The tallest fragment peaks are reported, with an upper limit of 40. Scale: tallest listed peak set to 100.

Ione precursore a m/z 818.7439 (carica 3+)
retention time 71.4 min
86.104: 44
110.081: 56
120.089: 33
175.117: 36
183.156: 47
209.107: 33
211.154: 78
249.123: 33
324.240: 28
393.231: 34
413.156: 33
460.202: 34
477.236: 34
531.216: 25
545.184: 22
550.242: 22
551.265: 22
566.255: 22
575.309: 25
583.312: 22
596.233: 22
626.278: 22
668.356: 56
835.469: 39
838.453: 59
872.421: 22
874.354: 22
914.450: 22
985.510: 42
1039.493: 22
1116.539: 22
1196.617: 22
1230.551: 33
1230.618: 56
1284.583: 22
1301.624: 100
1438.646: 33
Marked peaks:
y1: 175.117
a2: 249.123
y3: 393.231
y5: 668.356
y7: 838.453
y8: 985.510
y10: 1230.618
y11: 1301.624
Call: EFPLILSSEHANMFGIFQAFR
Conf.: 0.90
Could also be: none close
Modified residues: none
Formula: C115H168N28O30S
Error: -4.2 ppm
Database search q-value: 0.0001
Neutral mass: 2453.210 Da
Stretches of unproven order: E1-H10, N12-M13, G15-I16, F17-Q18, A19-F20

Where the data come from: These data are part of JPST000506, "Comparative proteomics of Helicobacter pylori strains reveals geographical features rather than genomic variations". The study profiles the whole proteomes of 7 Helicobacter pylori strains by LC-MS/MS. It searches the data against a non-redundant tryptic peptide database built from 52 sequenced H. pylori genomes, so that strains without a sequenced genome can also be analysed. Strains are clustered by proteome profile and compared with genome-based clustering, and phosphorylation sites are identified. Sample conditions: organism: Helicobacter pylori. The protein sample was treated with trypsin for digestion.